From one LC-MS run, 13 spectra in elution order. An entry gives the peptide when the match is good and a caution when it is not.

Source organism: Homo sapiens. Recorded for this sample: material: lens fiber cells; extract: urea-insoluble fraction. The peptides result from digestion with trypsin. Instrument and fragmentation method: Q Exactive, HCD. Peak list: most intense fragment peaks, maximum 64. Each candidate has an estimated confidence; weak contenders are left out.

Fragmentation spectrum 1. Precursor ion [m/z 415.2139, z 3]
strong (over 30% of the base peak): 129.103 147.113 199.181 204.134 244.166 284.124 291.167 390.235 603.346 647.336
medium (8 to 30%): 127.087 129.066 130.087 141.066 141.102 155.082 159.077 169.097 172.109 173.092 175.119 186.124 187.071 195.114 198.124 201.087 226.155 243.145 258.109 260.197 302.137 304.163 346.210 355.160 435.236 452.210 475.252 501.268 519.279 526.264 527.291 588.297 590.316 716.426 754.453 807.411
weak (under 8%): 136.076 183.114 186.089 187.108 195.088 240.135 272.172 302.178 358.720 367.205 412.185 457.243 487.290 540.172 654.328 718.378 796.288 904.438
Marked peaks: 129.10 (y1-H2O), 291.17 (y3), 147.11 (y1), 204.13 (y2), 390.24 (y4), 284.12 (int. PGE), 647.34 (y7), 519.28 (y5), 130.09 (y1-NH3), 501.27 (y5-H2O), 355.16 (int. PGEA), 186.12 (y2-H2O), 590.32 (y6), 526.26 (b5), 258.11 (int. GEA), 243.15 (b2), 904.44 (y10), 412.19 (int. PGEAG), 718.38 (y8), 654.33 (b7), 187.11 (y2-NH3)
ID: [Carbamidomethyl]-GKPGEAGAEVSGK
How sure: likely, 70%

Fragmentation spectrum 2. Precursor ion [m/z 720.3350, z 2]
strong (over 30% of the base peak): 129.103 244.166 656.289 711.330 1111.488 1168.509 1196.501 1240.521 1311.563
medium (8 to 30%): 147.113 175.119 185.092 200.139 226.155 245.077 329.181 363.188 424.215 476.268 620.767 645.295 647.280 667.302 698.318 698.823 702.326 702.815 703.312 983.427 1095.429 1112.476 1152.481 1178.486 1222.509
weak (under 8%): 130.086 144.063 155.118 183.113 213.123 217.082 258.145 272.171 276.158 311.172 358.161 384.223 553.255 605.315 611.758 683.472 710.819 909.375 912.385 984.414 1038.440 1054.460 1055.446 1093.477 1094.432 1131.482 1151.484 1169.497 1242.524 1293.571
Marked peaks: 244.17 (y2), 711.33 (precursor-H2O^2+), 129.10 (y1-H2O), 1311.56 (y13), 1196.50 (b12), 1240.52 (y12), 1111.49 (y11), 1168.51 (a12), 656.29 (y13^2+), 1178.49 (b12-H2O), 983.43 (y9), 147.11 (y1), 647.28 (b13^2+), 226.16 (y2-H2O), 1222.51 (y12-H2O), 200.14 (b2), 329.18 (b3), 620.77 (y12^2+), 1293.57 (b13), 311.17 (b3-H2O), 183.11 (b2-NH3), 1038.44 (b10), 384.22 (y4-H2O), 912.39 (y8), 1054.46 (y10), 1093.48 (y11-H2O), 611.76 (y12-H2O^2+), 909.38 (b9), 130.09 (y1-NH3)
ID: KAEGAATEEEGTPK and a sodium ion in place of a proton (+21.982 Da), position not fixed by the fragments
How sure: probable, 90%

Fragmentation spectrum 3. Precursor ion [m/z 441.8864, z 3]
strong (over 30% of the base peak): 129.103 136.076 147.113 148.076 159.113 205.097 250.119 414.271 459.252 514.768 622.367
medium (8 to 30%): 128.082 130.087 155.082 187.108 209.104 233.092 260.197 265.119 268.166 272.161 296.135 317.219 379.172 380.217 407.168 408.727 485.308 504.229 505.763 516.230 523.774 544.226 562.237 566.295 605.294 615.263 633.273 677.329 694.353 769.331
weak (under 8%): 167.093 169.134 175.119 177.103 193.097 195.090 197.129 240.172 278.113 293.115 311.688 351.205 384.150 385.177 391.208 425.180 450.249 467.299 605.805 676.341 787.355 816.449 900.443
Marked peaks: 250.12 (a2), 136.08 (immonium Y), 159.11 (y3^2+), 414.27 (y4), 514.77 (y10-H2O^2+), 129.10 (y1-H2O), 147.11 (y1), 459.25 (y9^2+), 622.37 (y6), 485.31 (y5), 130.09 (y1-NH3), 523.77 (y10^2+), 380.22 (y7^2+), 408.73 (y8^2+), 268.17 (int. PGL), 317.22 (y3), 209.10 (int. HA), 155.08 (int. PG), 296.14 (int. TGH), 265.12 (int. YE-CO), 260.20 (y2), 311.69 (y6^2+), 167.09 (int. GH-CO), 195.09 (int. GH), 278.11 (b2), 816.45 (y8), 425.18 (int. ETGH), 450.25 (y9-H2O^2+), 293.12 (int. YE)
ID: [Carbamidomethyl]-GYETGHHAPGLK
How sure: likely, 70%

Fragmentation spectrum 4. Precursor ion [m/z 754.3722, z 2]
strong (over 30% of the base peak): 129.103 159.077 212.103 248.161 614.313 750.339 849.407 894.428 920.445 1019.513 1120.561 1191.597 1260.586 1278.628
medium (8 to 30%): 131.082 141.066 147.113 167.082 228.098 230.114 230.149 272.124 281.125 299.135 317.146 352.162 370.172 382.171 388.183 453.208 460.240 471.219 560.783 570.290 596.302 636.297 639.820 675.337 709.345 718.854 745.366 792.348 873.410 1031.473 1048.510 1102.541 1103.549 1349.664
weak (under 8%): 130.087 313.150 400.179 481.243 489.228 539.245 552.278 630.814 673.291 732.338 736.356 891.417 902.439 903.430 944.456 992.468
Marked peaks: no ion series assigned
ID: unassigned

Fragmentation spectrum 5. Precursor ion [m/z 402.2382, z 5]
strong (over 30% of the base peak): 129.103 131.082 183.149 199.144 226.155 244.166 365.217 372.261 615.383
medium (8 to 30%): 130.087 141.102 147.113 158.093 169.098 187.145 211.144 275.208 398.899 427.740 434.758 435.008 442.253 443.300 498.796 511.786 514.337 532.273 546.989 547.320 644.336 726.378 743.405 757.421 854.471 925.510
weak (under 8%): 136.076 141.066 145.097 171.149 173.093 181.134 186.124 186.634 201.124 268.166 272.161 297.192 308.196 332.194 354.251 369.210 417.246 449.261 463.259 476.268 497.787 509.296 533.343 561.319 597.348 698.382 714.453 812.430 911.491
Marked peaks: 244.17 (a2), 372.26 (y3), 129.10 (y1-H2O), 615.38 (y6), 131.08 (a1), 443.30 (y4), 514.34 (y5), 147.11 (y1), 726.38 (int. PITREE), 130.09 (y1-NH3), 275.21 (y2), 546.99 (y15^3+), 297.19 (int. KPA), 272.16 (b2), 354.25 (y3-H2O), 268.17 (int. PAV), 714.45 (y7), 186.63 (y3^2+), 308.20 (y6^2+), 509.30 (y14^3+), 369.21 (b3)
ID: [Carbamidomethyl]-TIPITREEKPAVTAAPKK
How sure: likely, 75%

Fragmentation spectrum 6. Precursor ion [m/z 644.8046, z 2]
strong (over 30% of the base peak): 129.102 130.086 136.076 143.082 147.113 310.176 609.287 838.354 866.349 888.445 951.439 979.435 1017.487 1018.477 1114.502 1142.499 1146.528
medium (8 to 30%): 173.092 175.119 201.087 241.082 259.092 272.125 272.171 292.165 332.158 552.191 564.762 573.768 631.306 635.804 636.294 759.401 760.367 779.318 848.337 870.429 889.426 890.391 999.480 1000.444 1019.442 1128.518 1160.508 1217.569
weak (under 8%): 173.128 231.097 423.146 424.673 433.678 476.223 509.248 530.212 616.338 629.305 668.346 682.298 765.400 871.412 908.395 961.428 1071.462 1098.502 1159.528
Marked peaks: 951.44 (a9), 136.08 (immonium Y), 866.35 (b8), 979.44 (b9), 1114.50 (a10), 1017.49 (y8), 1146.53 (y9), 147.11 (y1), 310.18 (y2), 143.08 (b2), 129.10 (y1-H2O), 130.09 (y1-NH3), 888.45 (y7), 838.35 (a8), 1142.50 (b10), 609.29 (y10^2+), 201.09 (int. AE), 573.77 (y9^2+), 1128.52 (y9-H2O), 848.34 (b8-H2O), 999.48 (y8-H2O), 779.32 (b7), 1217.57 (y10), 564.76 (y9-H2O^2+), 272.13 (b3), 635.80 (precursor-H2O^2+), 259.09 (int. EE), 870.43 (y7-H2O), 636.29 (precursor-NH3^2+), 173.09 (int. AE-CO), 292.17 (y2-H2O), 241.08 (int. EE-H2O), 552.19 (b5), 871.41 (y7-NH3), 961.43 (b9-H2O), 231.10 (int. EE-CO), 509.25 (y8^2+)
ID: AAEEEINSLYK with a sodium ion in place of a proton (+21.982 Da) (unlocalised)
How sure: probable, 90%

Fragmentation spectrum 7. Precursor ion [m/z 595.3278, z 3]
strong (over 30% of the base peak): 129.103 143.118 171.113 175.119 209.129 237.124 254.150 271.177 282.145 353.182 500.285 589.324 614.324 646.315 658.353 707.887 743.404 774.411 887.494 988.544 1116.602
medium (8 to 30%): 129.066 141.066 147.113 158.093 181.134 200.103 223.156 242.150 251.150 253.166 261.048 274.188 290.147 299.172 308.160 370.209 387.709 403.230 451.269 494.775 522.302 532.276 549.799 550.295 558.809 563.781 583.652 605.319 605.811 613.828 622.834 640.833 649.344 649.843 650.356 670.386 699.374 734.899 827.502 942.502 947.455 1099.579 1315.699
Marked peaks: no ion series assigned
ID: no confident match

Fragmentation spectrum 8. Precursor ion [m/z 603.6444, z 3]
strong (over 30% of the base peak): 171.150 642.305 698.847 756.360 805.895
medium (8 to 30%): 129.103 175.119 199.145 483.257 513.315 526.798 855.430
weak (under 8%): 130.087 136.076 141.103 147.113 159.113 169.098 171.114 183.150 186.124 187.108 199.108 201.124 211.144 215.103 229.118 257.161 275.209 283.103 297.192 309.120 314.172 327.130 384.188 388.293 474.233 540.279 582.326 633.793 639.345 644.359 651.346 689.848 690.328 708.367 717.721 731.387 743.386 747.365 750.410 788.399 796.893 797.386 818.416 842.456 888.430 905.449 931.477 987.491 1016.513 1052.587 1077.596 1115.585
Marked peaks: no ion series assigned
ID: unidentified

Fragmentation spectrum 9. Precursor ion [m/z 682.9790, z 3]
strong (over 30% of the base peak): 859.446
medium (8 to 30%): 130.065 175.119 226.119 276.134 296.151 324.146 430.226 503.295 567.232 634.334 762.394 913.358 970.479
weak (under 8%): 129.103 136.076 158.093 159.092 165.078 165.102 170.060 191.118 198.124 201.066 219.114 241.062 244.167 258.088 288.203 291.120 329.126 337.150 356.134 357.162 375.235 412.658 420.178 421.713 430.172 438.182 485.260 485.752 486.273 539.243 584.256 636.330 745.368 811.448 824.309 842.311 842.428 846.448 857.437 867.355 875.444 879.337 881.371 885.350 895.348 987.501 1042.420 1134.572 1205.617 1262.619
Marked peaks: 859.45 (y7), 634.33 (y5), 324.15 (b2), 430.23 (y7^2+), 567.23 (b4), 226.12 (int. QP), 762.39 (y6), 276.13 (int. FQ), 175.12 (y1), 913.36 (b7), 503.30 (y4), 970.48 (y8-NH3), 296.15 (a2), 420.18 (b3-H2O), 375.24 (y3), 159.09 (immonium W), 987.50 (y8), 895.35 (b7-H2O), 745.37 (y6-NH3), 412.66 (b6-H2O^2+), 1134.57 (y9), 191.12 (int. AF-CO), 430.17 (int. WNE), 421.71 (y7-NH3^2+), 198.12 (int. QP-CO), 288.20 (y2), 357.16 (int. PQM), 824.31 (b6-H2O), 1205.62 (y10), 219.11 (int. AF), 1042.42 (b8-H2O), 158.09 (y1-NH3)
ID: HWNEW[Dioxidation]GAFQPQMQSLR
How sure: probable, 90%

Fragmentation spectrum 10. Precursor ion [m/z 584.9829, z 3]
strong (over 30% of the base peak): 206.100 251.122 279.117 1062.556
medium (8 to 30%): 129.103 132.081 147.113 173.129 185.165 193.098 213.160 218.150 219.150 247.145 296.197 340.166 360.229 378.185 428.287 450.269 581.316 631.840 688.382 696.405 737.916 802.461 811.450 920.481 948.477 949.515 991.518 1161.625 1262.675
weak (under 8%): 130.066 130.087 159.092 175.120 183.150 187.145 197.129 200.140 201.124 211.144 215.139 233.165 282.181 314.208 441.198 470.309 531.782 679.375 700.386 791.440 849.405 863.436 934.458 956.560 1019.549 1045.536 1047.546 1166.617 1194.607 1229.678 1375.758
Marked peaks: 251.12 (a2), 279.12 (b2), 1062.56 (y10), 428.29 (y4), 688.38 (y13^2+), 737.92 (y14^2+), 218.15 (y2), 631.84 (y12^2+), 213.16 (int. VL), 991.52 (y9), 185.17 (int. VL-CO), 1262.68 (y12), 920.48 (y8), 219.15 (int. FV-CO), 1161.63 (y11), 147.11 (y1), 129.10 (y1-H2O), 247.15 (int. FV), 811.45 (y15^2+), 360.23 (int. FVL), 378.19 (b3), 581.32 (y11^2+), 314.21 (y3-NH3), 130.09 (y1-NH3), 201.12 (y2-NH3), 282.18 (int. PLA), 531.78 (y10^2+), 211.14 (int. PL), 215.14 (int. LT), 183.15 (int. PL-CO), 1375.76 (y13), 1045.54 (y10-NH3), 197.13 (int. VP), 187.15 (int. LT-CO), 200.14 (y2-H2O), 679.38 (y13-H2O^2+)
ID: MFVLTVAAENQVPLAK plus a sodium ion in place of a proton (+21.982 Da), site not determined
How sure: probable, 90%

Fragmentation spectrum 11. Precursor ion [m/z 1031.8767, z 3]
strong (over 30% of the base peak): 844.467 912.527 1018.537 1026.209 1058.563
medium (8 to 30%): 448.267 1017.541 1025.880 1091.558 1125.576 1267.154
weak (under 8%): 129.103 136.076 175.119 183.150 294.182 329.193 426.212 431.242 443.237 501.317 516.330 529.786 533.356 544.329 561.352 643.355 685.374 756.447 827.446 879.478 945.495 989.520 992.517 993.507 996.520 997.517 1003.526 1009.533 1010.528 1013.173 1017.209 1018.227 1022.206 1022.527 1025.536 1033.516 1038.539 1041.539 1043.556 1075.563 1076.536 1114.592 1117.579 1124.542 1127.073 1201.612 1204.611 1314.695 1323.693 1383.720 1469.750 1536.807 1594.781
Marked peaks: no ion series assigned
ID: unknown

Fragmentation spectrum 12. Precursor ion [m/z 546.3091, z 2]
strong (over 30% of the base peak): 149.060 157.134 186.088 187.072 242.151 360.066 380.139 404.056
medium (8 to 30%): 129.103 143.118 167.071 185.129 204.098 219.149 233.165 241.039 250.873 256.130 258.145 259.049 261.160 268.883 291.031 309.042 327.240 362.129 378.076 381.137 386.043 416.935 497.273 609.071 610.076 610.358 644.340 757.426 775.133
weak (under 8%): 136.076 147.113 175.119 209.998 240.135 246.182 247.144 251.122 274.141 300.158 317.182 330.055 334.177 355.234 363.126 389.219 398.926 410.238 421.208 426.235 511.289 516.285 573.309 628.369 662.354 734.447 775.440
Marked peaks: 157.13 (a2), 186.09 (y2-H2O), 242.15 (b3), 187.07 (y2-NH3), 204.10 (y2), 185.13 (b2), 327.24 (a4), 757.43 (b8-H2O), 610.36 (b7-H2O), 256.13 (int. SSV-H2O), 258.15 (int. GIS), 628.37 (b7), 421.21 (int. SSVF), 300.16 (y3-NH3), 389.22 (int. FLQ), 775.44 (b8), 317.18 (y3), 274.14 (int. SSV), 240.14 (int. GIS-H2O), 334.18 (int. SVF), 355.23 (b4), 511.29 (b6-H2O)
ID: ALGISSVFLQG
How sure: confident, 99%

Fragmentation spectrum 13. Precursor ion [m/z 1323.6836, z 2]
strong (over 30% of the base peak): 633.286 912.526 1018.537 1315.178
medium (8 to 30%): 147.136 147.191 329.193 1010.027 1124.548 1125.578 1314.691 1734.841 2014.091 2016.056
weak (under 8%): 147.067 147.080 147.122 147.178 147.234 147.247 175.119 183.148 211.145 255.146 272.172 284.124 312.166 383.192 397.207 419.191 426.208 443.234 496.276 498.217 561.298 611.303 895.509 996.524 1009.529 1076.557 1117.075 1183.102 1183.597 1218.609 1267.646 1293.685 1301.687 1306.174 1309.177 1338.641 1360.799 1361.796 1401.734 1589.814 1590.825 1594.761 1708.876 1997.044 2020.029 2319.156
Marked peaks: 633.29 (b6), 912.53 (y9), 1315.18 (precursor-NH3^2+), 1125.58 (y22^2+), 2014.09 (y20), 1734.84 (b17), 1314.69 (y13), 329.19 (y3), 1183.60 (y12-H2O), 284.12 (int. PAD), 426.21 (y4-NH3), 1218.61 (y24^2+), 1590.83 (y16 iso1), 272.17 (y2), 1183.10 (y23^2+), 312.17 (y3-NH3), 175.12 (y1), 1117.08 (y22-NH3^2+), 1401.73 (y14), 383.19 (int. PADV), 211.15 (b2), 1589.81 (y16), 443.23 (y4), 496.28 (b5), 255.15 (y2-NH3), 1997.04 (y20-NH3), 895.51 (y9-NH3), 397.21 (b4), 183.15 (a2)
ID: IPADVDPLTITSSLSSDGVLTVNGPR and a sodium ion in place of a proton (+21.982 Da), position not fixed by the fragments
How sure: probable, 90%